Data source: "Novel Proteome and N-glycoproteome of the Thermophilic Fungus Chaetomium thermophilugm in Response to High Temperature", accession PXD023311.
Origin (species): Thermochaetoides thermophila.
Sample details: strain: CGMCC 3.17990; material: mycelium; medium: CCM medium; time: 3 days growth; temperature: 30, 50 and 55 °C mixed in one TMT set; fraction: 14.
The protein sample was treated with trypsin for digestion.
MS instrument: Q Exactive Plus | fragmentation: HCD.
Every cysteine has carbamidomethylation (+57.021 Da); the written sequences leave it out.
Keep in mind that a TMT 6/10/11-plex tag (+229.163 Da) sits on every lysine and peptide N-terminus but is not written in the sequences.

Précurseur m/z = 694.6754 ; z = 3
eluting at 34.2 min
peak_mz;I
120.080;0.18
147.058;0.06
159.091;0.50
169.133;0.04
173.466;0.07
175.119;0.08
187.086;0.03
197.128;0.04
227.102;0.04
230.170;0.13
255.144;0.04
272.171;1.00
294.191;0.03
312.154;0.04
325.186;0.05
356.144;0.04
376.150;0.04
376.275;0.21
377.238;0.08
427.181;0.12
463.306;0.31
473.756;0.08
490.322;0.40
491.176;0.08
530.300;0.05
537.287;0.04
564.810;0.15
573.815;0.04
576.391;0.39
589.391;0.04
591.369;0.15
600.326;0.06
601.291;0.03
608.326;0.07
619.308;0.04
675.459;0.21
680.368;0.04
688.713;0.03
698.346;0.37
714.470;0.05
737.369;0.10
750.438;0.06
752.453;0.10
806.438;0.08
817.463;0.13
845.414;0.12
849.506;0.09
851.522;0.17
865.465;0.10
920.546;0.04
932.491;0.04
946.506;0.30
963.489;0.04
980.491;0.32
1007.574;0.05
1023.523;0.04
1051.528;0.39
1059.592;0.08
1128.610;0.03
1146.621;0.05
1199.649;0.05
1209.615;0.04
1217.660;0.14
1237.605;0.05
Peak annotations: 175.12 is y1+; 272.17 is y2+; 601.29 is y5+; 698.35 is y6+; 845.41 is y7+; 377.24 is b1+; 490.32 is b2+; 750.44 is b4+; 865.47 is b5+; 980.49 is b6+; 1051.53 is b7+; 1237.61 is b8+; 255.14 is y2-NH3+; 1209.62 is a8+; 169.13 is int PV-CO; 197.13 is int PV; 312.15 is int PVD; 376.15 is int PYD; 427.18 is int PVDD; 491.18 is int PYDD; 120.08 is imm. F; 159.09 is imm. W; 230.17 is cleaved tag
Candidate peptides:
1. FLPYDDAWFPVDDPR (almost certain)
Modified residues: only the fixed ones; Theoretical neutral mass: 2081.0097 Da; Mass error: -2.6 ppm; Backbone bonds with an ion: 11 of 14; Source protein: Glycogen debranching enzyme (CTHT_0056040, G0SC60); Position in protein: 1187-1201; Observed mass: 2081.004 Da